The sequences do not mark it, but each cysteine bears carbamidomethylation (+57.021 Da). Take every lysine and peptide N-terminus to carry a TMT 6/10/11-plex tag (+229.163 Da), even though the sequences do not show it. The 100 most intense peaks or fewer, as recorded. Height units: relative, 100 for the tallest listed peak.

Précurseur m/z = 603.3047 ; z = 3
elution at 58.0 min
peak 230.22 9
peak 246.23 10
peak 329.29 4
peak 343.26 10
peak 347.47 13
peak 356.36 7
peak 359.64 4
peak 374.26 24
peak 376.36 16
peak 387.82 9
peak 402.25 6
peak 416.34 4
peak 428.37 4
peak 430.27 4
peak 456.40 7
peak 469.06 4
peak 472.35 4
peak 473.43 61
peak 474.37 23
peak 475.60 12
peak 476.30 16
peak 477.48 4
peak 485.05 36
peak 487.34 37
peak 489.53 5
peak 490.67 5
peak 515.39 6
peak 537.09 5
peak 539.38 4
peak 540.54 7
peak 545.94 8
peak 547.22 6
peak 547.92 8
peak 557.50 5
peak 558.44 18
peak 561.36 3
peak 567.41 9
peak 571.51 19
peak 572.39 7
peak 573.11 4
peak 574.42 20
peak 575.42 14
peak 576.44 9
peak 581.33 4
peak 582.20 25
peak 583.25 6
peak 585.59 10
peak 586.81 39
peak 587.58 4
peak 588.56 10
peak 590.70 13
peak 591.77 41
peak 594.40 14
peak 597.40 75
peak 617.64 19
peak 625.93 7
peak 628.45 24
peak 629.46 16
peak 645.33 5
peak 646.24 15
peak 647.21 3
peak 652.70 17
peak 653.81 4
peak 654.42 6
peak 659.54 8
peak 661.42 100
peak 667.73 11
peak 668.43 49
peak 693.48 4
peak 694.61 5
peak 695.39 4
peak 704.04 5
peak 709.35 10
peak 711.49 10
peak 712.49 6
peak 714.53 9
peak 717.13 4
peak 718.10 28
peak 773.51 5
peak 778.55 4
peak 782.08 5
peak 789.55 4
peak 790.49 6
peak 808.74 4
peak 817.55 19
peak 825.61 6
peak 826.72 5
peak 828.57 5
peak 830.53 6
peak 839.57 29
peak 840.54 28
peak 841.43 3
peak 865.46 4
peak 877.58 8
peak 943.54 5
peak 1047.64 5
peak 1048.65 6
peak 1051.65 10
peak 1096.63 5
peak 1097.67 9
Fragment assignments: b9^2+ = 661.42 | precursor-H2O^3+ = 597.40 | y4 = 487.34 | b10^2+ = 718.10 | y3 = 374.26 | b12^2+ = 817.55 | b3 = 558.44 | y2 = 246.23 | y6 = 714.53 | y9^2+ = 545.94 | y10^2+ = 625.93 | y8 = 943.54 | y7 = 828.57 | b2 = 430.27 | y8^2+ = 472.35 | b5 = 865.46
Putative peptide: SLQCM[Oxidation]DNNLLQAR, confident, 99%
Modified residues: oxidation on M5
Mass error: +0.2 ppm
Source protein: Zinc finger protein 106 (ZNF106, Q9H2Y7)
Location: 1066-1078
Observed mass: 1806.892 Da

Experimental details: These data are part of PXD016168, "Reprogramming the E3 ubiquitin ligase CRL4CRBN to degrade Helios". The specimen is from Homo sapiens. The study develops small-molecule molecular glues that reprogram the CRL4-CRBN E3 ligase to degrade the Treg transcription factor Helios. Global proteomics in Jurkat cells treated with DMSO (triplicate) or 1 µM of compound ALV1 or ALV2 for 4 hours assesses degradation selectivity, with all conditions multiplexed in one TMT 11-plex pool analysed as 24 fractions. Experimental condition: run type: fraction series; strain: Jurkat; material: cells; health: T-cell acute lymphoblastic leukemia cell line; time: 4 hours; tmt channels: vehicle (DMSO) x3, ALV1 1 µM, ALV2 1 µM; fraction: 15. Proteins were proteolysed with trypsin. MS/MS on Orbitrap Fusion Lumos, fragmentation by CID. Fragment masses are of low resolution, good to about 0.5 m/z.